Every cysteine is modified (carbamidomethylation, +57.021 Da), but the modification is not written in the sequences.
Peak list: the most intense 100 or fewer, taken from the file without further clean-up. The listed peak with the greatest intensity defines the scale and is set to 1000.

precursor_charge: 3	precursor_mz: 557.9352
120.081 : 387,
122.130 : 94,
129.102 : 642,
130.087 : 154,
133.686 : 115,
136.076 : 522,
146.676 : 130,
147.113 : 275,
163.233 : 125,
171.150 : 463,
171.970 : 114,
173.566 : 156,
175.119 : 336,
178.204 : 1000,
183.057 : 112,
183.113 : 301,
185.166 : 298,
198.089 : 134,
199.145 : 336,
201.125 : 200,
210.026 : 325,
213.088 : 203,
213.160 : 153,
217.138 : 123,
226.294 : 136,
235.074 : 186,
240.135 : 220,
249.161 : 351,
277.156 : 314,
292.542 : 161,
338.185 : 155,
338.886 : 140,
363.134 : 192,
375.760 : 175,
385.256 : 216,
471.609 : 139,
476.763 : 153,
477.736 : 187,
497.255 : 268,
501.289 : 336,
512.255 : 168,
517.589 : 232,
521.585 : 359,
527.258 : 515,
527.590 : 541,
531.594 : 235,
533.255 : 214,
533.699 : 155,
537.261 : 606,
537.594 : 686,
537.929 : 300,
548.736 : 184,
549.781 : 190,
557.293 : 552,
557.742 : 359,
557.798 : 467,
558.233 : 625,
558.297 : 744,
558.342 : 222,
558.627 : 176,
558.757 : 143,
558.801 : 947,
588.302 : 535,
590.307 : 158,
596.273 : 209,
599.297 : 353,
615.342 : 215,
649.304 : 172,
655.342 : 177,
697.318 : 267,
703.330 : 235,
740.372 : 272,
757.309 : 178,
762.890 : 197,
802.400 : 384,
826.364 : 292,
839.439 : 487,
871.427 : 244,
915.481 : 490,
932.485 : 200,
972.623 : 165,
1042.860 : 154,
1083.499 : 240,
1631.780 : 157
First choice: M[+15.9949]SQLIEKETEEYR (prob. 0.99)
Modified residues: oxidation on M1
Theoretical neutral mass: 1670.7822 Da
Error: +1.0 ppm
Bond coverage: 10 of 12
Source protein: DDB1- and CUL4-associated factor 1 (DCAF1, Q9Y4B6)
Annotated peaks: imm Y = 136.076 | y(1) = 175.119 | y(6) = 826.364 | y(5) = 697.318 | y(8) = 1083.499 | y(8)-H2O^2 = 533.255 | y(4) = 596.273 | y(12)^2 = 762.890 | b(3) = 363.134 | y(7)^2 = 477.736 | b(2) = 235.074 | y(10)^2 = 655.342 | y(2) = 338.185

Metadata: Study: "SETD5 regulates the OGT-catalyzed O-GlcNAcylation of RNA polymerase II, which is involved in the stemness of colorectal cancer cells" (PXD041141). This one is from Homo sapiens. Experimental condition: material: cells; genotype: overexpression of Flag-tagged SETD5 and OGT; treatment: Thiamet-G (OGA inhibitor); extract: anti-FLAG immunoprecipitation, SETD5 gel band in-gel tryptic digest. The protein sample was treated with trypsin for digestion. For these measurements the instrument was Orbitrap Fusion Lumos and fragmentation was done by HCD.